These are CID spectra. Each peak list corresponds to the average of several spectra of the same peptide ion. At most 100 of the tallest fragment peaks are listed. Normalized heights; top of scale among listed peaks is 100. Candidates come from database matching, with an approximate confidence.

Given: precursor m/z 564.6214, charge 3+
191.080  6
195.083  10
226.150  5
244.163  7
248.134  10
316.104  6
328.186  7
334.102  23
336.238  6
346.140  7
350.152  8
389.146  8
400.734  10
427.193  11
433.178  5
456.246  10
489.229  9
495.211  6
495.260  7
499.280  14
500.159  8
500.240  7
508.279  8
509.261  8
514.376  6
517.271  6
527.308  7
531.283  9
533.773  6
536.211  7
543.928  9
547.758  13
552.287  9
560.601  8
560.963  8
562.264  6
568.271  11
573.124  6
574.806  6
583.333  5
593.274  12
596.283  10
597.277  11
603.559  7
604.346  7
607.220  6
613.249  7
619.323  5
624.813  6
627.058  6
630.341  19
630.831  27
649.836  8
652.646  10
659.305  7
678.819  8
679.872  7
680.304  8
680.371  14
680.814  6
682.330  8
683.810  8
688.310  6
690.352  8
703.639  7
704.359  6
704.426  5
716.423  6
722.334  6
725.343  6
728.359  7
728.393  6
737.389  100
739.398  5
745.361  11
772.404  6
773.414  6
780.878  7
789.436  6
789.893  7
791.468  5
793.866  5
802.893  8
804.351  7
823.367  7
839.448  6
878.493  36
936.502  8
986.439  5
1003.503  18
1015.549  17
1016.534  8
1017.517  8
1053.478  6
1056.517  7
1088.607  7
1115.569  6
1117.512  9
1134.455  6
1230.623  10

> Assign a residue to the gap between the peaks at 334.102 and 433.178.
gap=99.076; residue=valine (V); residue mass=99.068

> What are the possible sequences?
SMDVIMHSSSFLLPK, probability 0.99

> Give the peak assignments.
737.39 = y13++, 878.49 = y8, 334.10 = b3, 630.34 = y11++, 1015.55 = y9, 499.28 = y9-H2O++, 508.28 = y9++, 802.89 = y14++, 328.19 = internal DVI, 679.87 = y12++, 244.16 = y2, 346.14 = internal MDV, 191.08 = a2, 728.39 = y13-H2O++, 704.43 = y6, 226.15 = y2-H2O, 433.18 = b4, 791.47 = y7

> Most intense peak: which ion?
m/z 737.389 is due to y13++, that is, the last 13 residues (DVIMHSSSFLLPK), charge 2+.